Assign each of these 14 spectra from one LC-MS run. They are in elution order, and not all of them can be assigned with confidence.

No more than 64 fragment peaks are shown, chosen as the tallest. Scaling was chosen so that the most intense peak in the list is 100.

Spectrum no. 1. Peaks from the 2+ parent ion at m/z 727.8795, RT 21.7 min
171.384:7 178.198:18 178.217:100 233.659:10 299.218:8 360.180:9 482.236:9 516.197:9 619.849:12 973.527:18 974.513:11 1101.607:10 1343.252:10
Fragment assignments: y8 973.527 | y10^2+ 619.849 | y9 1101.607 | b4 482.236
Peptide call: DTHKSEVAHRFK (prob. 90%)
Elemental formula: C63H99N21O19
Intensity explained: 21%

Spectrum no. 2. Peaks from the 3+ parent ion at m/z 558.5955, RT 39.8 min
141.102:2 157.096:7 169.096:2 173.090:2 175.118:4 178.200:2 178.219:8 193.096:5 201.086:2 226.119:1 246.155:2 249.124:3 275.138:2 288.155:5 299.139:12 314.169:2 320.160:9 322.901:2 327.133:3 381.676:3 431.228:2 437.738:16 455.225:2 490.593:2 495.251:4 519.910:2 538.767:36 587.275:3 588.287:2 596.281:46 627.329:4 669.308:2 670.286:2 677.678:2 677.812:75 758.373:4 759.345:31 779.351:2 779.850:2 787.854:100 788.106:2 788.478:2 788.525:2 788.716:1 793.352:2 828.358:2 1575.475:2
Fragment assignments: y14^2+ 787.854 | y12^2+ 677.812 | y11^2+ 596.281 | y10^2+ 538.767 | y13^2+ 759.345 | y8^2+ 437.738 | internal-YY-28 299.139 | b3 320.160 | b2 157.096 | y7-17 758.373 | y1 175.118 | y6-17 627.329 | y9^2+ 495.251 | y11-18^2+ 587.275 | internal-YY 327.133 | y6-17^2+ 314.169 | y2 246.155
Peptide call: VGYYDSDVMGRGQAR (prob. 99%)
Elemental formula: C70H108N22O24S
Intensity explained: 83%

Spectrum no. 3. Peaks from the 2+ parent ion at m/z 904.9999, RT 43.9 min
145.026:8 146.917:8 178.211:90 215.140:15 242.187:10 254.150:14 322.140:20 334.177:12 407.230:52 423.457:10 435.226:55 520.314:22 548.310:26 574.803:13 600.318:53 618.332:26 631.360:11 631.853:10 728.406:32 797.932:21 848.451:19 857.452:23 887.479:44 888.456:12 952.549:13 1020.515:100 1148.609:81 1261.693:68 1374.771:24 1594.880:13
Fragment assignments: y9 1020.515 | y10 1148.609 | y11 1261.693 | b4 435.226 | y6 600.318 | a4 407.230 | y7 728.406 | b5 548.310 | y12 1374.771 | y8 857.452 | a5 520.314 | y14^2+ 797.932 | internal-TGY 322.140 | y15^2+ 848.451 | b2 215.140 | b3-18 254.150 | b8 952.549 | y10^2+ 574.803 | y14 1594.880 | internal-GYI 334.177 | y11^2+ 631.360 | internal-IK 242.187
Peptide call: ITGYIIKYEKPGSSPR (prob. 99%)
Elemental formula: C83H133N21O24
Intensity explained: 77%

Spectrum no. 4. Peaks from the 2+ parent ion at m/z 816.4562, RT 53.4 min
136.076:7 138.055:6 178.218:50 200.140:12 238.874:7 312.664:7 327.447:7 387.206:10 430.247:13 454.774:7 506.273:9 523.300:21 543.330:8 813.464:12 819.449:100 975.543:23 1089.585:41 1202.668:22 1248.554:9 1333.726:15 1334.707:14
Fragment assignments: y8 819.449 | y11 1089.585 | y10 975.543 | y12 1202.668 | y5 523.300 | y13 1333.726 | b4 430.247 | b8 813.464 | b2 200.140 | y5-17 506.273 | b5 543.330
Peptide call: AKVMLNGVPAQPPGPR (prob. 90%)
Elemental formula: C72H122N22O19S
Intensity explained: 69%

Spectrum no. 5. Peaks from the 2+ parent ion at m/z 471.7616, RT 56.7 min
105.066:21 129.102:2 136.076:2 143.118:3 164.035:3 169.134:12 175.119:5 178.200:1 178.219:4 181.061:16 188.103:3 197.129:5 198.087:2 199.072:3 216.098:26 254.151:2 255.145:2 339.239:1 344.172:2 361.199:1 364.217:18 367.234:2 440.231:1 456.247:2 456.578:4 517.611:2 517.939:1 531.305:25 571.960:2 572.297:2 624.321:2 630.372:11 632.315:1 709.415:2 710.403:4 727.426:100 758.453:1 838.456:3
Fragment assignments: y6 727.426 | b2 216.098 | y4 531.305 | y6^2+ 364.217 | internal-PV-28 169.134 | y5 630.372 | y1 175.119 | internal-PV 197.129 | y6-17 710.403 | b2-17 199.072 | a2 188.103 | y7-17 838.456 | internal-PVG 254.151 | y2-17 344.172 | internal-PVGL 367.234 | b2-18 198.087 | y2 361.199
Peptide call: SQPVGLWR (prob. 99%)
Elemental formula: C43H67N13O11
Intensity explained: 75%

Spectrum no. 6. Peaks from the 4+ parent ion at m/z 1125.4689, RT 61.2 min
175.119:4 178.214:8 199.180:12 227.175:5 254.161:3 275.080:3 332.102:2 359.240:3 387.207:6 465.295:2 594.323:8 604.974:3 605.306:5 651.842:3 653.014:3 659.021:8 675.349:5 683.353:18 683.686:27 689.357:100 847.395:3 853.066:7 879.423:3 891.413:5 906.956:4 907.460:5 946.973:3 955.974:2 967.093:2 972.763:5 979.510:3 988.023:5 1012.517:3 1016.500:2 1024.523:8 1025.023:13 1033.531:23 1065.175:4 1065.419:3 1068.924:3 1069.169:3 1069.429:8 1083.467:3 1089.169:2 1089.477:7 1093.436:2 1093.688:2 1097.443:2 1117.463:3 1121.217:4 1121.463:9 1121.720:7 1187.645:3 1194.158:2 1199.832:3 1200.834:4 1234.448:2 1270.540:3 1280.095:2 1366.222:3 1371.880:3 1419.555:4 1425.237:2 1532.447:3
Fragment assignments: y17^3+ 689.357 | y17^2+ 1033.531 | y17-17^2+ 1025.023 | a2 199.180 | parent-17^4+ 13C 1121.463 | y36^4+ 13C2 1069.429 | y10^2+ 594.323 | y17-18^2+ 1024.523 | parent-17^4+ 13C2 1121.720 | y21^3+ 853.066 | b3 387.207 | b2 227.175 | y24^3+ 972.763 | y15^2+ 13C 907.460 | y22^3+ 891.413 | y15^3+ 13C 605.306 | y1 175.119 | parent-17^4+ 1121.217 | y15^2+ 906.956 | y10 1187.645 | internal-PR 254.161 | y15^3+ 604.974 | y36^4+ 13C 1069.169 | y11^2+ 651.842 | y30^3+ 1199.832 | internal-C[Carbamidomethyl]N 275.080 | y36^4+ 1068.924 | y3 359.240 | b11 1234.448 | internal-C[Carbamidomethyl]NG 332.102
Peptide call: LLC[Carbamidomethyl]NGDNDC[Carbamidomethyl]GDFSDEDDC[Carbamidomethyl]ESDPRPPC[Carbamidomethyl]RDRVVEESELAR (prob. 90%)
Elemental formula: C177H276N56O74S4
Intensity explained: 64%

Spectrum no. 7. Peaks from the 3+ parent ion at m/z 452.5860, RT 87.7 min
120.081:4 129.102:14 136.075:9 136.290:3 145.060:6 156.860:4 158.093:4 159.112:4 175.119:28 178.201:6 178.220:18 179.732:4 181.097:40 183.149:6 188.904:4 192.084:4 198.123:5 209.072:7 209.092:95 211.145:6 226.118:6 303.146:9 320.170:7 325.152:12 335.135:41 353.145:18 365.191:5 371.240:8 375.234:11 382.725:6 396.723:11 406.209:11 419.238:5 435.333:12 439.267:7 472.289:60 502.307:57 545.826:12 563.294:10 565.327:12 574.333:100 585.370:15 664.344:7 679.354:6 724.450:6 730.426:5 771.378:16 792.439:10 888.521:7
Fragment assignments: y10^2+ 574.333 | b2 209.092 | y4 472.289 | y8^2+ 502.307 | b4-18 335.135 | a2 181.097 | y1 175.119 | b4 353.145 | b7 771.378 | y5 585.370 | y9^2+ 545.826 | y10-18^2+ 565.327 | a4 325.152 | y3 375.234 | imm(Y) 136.075 | y6^2+ 371.240 | internal-YR 320.170 | y6-17 724.450 | internal-LP 211.145 | internal-LP-28 183.149 | internal-GS 145.060 | internal-VYR 419.238 | y1-17 158.093
Peptide call: [Gln->pyro-Glu]-QPGSVYRLPSLR (prob. 99%)
Elemental formula: C61H98N18O17
Intensity explained: 75%

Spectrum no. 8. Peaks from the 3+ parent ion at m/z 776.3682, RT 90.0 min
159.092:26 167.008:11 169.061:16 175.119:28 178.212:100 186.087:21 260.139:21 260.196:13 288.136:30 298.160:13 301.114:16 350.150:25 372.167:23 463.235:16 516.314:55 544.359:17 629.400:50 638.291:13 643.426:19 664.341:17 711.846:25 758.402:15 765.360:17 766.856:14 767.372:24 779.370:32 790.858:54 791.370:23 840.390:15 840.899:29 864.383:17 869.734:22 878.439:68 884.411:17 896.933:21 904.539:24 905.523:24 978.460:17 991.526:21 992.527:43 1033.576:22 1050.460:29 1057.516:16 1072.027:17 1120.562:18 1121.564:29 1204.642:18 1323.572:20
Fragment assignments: y14^2+ 790.858 | y9 1050.460 | y1 175.119 | imm(W) 159.092 | b3 372.167 | y16^2+ 896.933 | b2 186.087 | y11 1323.572 | y17^2+ 978.460 | b2-17 169.061 | internal-WYL 463.235 | y15^2+ 840.390
Peptide call: GQWYLVGTVSWGDDC[Carbamidomethyl]GKKDR (prob. 90%)
Elemental formula: C102H151N29O32S
Intensity explained: 24%

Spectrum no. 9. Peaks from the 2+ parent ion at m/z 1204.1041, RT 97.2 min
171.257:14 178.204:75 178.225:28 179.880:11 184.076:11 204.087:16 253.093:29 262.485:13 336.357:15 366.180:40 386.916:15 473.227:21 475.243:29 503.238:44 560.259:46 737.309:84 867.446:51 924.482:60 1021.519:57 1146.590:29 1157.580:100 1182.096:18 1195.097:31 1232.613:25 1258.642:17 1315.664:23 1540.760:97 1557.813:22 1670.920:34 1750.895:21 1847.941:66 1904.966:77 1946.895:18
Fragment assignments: y10 1157.580 | y14 1540.760 | y6 737.309 | y18 1904.966 | y17 1847.941 | y17^2+ 924.482 | y19^2+ 1021.519 | b8 867.446 | b5 560.259 | b4 503.238 | b3 366.180 | b16 1670.920 | parent-18^2+ 1195.097 | b2 253.093 | y21^2+ 1146.590 | a4 475.243 | b12-18 1232.613 | y12 1315.664 | b15 1557.813 | y16 1750.895 | y11 1258.642
Peptide call: DHLHGPPLPQGTPPLLPMSC[Carbamidomethyl]SR (prob. 99%)
Elemental formula: C105H167N31O30S2
Intensity explained: 79%

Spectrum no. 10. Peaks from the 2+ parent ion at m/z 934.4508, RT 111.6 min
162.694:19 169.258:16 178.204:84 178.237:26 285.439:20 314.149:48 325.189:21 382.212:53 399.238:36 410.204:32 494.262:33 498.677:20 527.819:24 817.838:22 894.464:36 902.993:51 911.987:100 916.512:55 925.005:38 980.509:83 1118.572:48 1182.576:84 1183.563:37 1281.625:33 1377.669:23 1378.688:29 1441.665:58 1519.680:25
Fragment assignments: y10 1182.576 | y8 980.509 | y12 1441.665 | y8-64 916.512 | y10-64 1118.572 | b4 314.149 | y4 494.262 | y11 1281.625 | b5-17 410.204 | y12-64 1377.669
Peptide call: AGQGLC[Carbamidomethyl]VSDPFELTVM[Oxidation]K (prob. 90%)
Elemental formula: C80H130N20O27S2
Intensity explained: 43%

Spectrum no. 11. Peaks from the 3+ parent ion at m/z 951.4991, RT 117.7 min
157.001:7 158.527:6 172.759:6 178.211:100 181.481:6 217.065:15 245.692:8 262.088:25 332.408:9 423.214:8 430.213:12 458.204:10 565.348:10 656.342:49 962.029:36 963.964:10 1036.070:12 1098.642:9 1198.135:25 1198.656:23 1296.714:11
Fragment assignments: y5 656.342 | y16^2+ 962.029 | b2 262.088 | y20^2+ 1198.135 | a4 430.213 | b4 458.204
Peptide call: M[Oxidation]NPVPDLFPPNFKSQLQKVPPEWK (prob. 60%)

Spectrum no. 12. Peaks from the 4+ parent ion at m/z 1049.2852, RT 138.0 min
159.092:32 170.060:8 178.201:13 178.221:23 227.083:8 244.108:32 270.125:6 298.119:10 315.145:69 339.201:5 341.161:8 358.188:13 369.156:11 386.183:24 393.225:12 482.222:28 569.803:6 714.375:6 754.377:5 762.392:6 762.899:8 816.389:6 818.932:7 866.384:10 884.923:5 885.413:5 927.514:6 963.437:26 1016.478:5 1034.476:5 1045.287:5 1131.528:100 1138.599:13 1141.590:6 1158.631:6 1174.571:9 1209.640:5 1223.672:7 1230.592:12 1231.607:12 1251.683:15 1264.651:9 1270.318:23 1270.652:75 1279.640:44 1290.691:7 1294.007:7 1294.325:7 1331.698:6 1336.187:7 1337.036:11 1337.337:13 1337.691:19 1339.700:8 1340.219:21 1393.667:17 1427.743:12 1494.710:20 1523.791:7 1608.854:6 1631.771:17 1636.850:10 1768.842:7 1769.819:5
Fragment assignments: y10 1131.528 | y33^3+ 13C 1270.652 | b3 315.145 | y22^2+ 1279.640 | imm(W) 159.092 | b2 244.108 | y8^2+ 482.222 | y8 963.437 | b4 386.183 | y33^3+ 1270.318 | y13 1494.710 | y14 1631.771 | y12 1393.667 | a4 358.188 | y3 393.225 | y11 1230.592 | y7 866.384 | b15 1636.850 | y20^2+ 1174.571 | b14^2+ 13C 762.899 | b15^2+ 818.932 | y15 1768.842 | y23^2+ 1336.187 | y34^3+ 1294.007 | b14 1523.791 | b14^2+ 762.392 | y14^2+ 816.389 | internal-PLQ 339.201 | y9-18 1016.478 | y15^2+ 884.923 | y9 1034.476
Peptide call: WGAAPYQGRPTPLQLPLGFLYVHHTYVPAPPC[Carbamidomethyl]TDFAR (prob. 90%)
Elemental formula: C198H285N51O49S
Intensity explained: 68%

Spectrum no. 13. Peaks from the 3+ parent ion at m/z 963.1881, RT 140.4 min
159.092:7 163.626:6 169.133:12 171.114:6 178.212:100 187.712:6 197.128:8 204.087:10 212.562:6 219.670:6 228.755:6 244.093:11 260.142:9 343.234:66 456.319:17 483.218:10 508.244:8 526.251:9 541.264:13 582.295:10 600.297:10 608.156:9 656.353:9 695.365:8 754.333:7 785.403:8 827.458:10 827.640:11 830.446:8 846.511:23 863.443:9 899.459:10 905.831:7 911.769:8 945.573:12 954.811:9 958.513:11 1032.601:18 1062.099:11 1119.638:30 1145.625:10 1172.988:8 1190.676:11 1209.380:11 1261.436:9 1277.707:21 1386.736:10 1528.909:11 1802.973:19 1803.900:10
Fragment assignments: y3 343.234 | y10 1119.638 | y7 846.511 | y12 1277.707 | y17 1802.973 | y9 1032.601 | y4 456.319 | y8 945.573 | y11 1190.676 | b6-18 582.295 | b5-18 483.218 | b6 600.297 | internal-PDAEL 526.251 | b7-18 695.365 | b2 171.114
Peptide call: AVDQSVLLMKPDAELSASSVYNLLPVK (prob. 90%)
Elemental formula: C129H215N31O41S
Intensity explained: 40%

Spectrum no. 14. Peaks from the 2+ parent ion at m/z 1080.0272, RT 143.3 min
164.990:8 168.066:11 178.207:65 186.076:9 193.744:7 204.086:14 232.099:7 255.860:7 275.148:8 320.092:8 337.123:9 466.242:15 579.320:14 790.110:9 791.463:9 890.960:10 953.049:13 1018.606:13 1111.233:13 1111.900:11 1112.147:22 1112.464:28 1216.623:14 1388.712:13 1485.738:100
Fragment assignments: y13 1485.738 | y4 466.242 | y5 579.320 | y10 1216.623 | y12 1388.712 | y7 791.463 | internal-GDM[Oxidation] 320.092
Peptide call: ILGDM[Oxidation]QPGDYFDLVLFGSR (prob. 90%)
Elemental formula: C98H147N23O30S
Intensity explained: 40%

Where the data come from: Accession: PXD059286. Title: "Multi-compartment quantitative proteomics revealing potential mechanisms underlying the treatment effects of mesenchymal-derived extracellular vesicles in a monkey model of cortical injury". The sample is from Macaca mulatta. Aged female rhesus monkeys received a cortical injury to the hand area of primary motor cortex and were given intravenous vehicle (PBS) or mesenchymal stromal cell-derived extracellular vesicles; brain tissue, CSF and plasma proteomes were profiled over time. These runs are depleted plasma collected 14 days after injury, before the second infusion, from six monkeys. Experimental condition: material: depleted plasma; health: cortical injury of primary motor cortex; time: 14 days after injury (before second infusion). Protein digestion was performed with trypsin. The fragmentation method was HCD, and the measurements were made on Orbitrap Fusion Lumos.